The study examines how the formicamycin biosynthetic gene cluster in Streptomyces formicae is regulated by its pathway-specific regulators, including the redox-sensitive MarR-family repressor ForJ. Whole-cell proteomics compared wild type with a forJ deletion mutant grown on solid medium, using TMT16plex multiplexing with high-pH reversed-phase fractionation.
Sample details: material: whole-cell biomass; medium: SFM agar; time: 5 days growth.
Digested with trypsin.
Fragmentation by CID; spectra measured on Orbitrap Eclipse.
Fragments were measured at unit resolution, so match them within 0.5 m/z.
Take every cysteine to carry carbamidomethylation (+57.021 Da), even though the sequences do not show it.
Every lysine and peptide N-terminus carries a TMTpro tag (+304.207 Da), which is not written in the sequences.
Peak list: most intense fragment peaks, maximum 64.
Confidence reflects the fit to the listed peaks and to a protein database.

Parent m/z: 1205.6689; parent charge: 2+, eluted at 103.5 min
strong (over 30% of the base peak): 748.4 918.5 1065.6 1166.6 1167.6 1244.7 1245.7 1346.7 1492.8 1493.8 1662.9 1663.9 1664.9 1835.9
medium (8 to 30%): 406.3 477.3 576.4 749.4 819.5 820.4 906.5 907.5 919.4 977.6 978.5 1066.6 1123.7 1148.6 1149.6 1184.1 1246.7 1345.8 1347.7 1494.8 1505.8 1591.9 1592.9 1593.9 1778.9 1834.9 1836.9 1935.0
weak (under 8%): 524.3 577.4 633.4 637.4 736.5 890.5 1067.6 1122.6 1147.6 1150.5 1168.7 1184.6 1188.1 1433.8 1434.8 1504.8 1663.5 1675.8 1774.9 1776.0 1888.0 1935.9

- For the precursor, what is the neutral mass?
  Mass (neutral) 2409.323 Da, computed as (m/z − 1.00728) × 2.

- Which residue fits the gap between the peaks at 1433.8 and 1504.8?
  The gap equals 71.0 and corresponds to alanine (A), which has a residue mass of 71.0.

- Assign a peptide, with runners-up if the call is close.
  TAVGDAVFTPGLAGLVLGEYR
Confidence: very high
Other possibilities: nothing close

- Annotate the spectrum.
    524.3 y4
  637.4 y5
  736.5 y6
  906.5 y8
  977.6 y9
  1147.6 y11
  1244.7 y12
  1345.8 y13
  1492.8 y14
  1591.9 y15
  1662.9 y16
  1834.9 y18
  406.3 b1
  477.3 b2
  576.4 b3
  633.4 b4
  748.4 b5
  819.5 b6
  918.5 b7
  1065.6 b8
  1166.6 b9
  1433.8 b12
  1504.8 b13
  1148.6 b9-18
  1245.7 b10-18
  890.5 a7
  577.4 b3 M+1
  749.4 b5 M+1
  820.4 b6 M+1
  919.4 b7 M+1
  1066.6 b8 M+1
  1149.6 b9-18 M+1
  1246.7 b10-18 M+1

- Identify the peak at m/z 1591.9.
  m/z 1591.9 is labelled y15, which refers to the last 15 residues (VFTPGLAGLVLGEYR), charge 1+.

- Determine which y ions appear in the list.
  y4, y5, y6, y8, y9, y11, y12, y13, y14, y15, y16 and y18.

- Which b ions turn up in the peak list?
  b1, b2, b3, b4, b5, b6, b7, b8, b9, b12 and b13.